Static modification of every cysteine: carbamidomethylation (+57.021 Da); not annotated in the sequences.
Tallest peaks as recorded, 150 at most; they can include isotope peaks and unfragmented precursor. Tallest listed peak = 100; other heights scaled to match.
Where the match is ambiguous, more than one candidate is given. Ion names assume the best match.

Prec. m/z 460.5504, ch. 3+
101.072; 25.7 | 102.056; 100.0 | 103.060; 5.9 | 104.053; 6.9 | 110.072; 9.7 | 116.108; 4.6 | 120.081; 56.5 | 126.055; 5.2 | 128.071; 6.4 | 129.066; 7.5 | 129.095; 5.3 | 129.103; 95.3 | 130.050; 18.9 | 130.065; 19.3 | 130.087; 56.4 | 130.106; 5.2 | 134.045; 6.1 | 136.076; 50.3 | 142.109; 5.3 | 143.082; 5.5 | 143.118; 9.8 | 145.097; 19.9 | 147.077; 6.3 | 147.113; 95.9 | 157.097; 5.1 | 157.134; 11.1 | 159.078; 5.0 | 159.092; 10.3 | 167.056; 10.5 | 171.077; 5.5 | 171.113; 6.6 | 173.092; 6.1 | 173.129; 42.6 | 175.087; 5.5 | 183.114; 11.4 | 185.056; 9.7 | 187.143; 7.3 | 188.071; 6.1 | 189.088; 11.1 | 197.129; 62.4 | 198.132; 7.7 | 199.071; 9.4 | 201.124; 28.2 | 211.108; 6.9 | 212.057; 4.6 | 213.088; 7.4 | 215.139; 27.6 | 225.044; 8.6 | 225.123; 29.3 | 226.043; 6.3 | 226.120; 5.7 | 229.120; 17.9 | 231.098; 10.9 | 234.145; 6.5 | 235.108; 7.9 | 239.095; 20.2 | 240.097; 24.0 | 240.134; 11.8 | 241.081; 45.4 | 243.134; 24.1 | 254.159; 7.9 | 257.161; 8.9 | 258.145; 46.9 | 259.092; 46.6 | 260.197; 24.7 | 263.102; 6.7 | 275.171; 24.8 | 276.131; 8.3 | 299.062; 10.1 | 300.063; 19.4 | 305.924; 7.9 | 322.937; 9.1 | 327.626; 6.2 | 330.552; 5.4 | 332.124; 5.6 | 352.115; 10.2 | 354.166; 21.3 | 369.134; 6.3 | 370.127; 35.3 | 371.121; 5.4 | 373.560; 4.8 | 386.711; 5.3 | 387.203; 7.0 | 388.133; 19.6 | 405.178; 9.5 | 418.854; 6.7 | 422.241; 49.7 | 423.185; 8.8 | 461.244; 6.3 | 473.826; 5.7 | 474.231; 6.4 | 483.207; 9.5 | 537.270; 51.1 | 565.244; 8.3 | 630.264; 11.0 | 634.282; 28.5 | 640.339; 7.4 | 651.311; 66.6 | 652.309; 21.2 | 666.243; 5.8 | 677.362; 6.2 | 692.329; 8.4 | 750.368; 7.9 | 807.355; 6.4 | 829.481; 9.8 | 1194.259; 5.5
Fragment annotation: Q immonium = 101.07, a(1) = 102.06, a(1)+i = 103.06, F immonium = 120.08, y(1)-H2O = 129.10, y(1)-NH3 = 130.09, y(1) = 147.11, a(2) = 215.14, b(2)-H2O = 225.12, b(2) = 243.13, y(2)-H2O = 257.16, y(2)-NH3 = 258.15, y(2) = 275.17, b(3)-H2O = 354.17, y(3) = 422.24, b(4)-H2O = 483.21, y(4) = 537.27, b(5) = 630.26, y(5)-NH3 = 634.28, y(5) = 651.31, y(5)+i = 652.31
Peptide candidates:
1. ELEEEVNN(deam)FQK [0.98]
Modified residues: deamidation on N8
Elemental formula: C59H90N14O24
Cleavages seen: 7 of 10
Source protein: Septin-11 (SEPTIN11, Q9NVA2)
Residues: 387-397
Observed mass: 1378.629 Da
Stretches of unproven order: E1-L2

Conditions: The specimen is from Homo sapiens. Sample conditions: material: colorectal tissue, microdissected cells (FFPE); clinical group: adenoma. Protein digestion was performed with trypsin. The peptide ions were fragmented by HCD.